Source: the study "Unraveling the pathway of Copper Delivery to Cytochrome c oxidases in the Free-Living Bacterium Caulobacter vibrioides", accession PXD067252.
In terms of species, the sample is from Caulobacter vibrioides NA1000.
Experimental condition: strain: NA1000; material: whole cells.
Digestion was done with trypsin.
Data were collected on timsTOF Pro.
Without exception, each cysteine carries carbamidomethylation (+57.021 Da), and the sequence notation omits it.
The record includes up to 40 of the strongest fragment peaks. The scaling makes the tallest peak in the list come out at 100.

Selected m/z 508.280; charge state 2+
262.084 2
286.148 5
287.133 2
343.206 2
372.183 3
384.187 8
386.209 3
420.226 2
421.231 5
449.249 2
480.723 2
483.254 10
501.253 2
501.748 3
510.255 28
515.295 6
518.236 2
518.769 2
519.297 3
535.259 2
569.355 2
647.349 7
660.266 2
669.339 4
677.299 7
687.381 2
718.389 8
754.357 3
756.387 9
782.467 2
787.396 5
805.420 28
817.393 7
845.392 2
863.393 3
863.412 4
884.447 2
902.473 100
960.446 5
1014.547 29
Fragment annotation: y3 = 420.226; y4 = 519.297; y5 = 647.349; y6 = 718.389; y7 = 805.420; y8 = 902.473; int. SAQ = 287.133; int. PSAQ = 384.187; int. PSAQV = 483.254; int. PSAQVW = 669.339
Ranked matches: {"IPSAQVWSK": "99%"}
Calculated monoisotopic mass: 1014.5498 Da; Share of listed intensity explained: 52%; Cleavages seen: 6 of 8; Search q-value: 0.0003; From protein: Pyruvate dehydrogenase E1 component (CCNA_01263, A0A0H3C7Q0)